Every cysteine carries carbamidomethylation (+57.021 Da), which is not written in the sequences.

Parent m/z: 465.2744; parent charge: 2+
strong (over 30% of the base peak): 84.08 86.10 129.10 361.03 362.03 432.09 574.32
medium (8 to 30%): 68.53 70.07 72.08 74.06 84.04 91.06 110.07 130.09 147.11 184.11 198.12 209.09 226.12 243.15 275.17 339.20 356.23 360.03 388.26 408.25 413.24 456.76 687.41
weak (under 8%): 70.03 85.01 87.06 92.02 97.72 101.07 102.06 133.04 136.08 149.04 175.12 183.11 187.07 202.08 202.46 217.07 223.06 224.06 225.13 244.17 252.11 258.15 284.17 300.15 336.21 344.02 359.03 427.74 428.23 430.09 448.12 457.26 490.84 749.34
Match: NKIGELQK, probability 0.98
Share of listed intensity explained: 50%; Bond coverage: 7 of 7; Precursor neutral mass: 928.534 Da
Explained peaks:
84.04 → imm(E-H2O)
84.08 → imm(K-NH3)
86.10 → imm(L/I)
87.06 → a1
101.07 → imm(Q)
102.06 → imm(E)
129.10 → y1-H2O
130.09 → y1-NH3
147.11 → y1
198.12 → b4-H2O(2+)
225.13 → b2-H2O
226.12 → b2-NH3
243.15 → b2
258.15 → y2-NH3
275.17 → y2
300.15 → int(IGE)
339.20 → b3-NH3
356.23 → b3
388.26 → y3
408.25 → y7(2+)
413.24 → b4
456.76 → parent-NH3(2+)
574.32 → y5
687.41 → y6

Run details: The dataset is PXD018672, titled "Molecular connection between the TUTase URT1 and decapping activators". Material from Arabidopsis thaliana was analysed. Proteolytic enzyme: trypsin.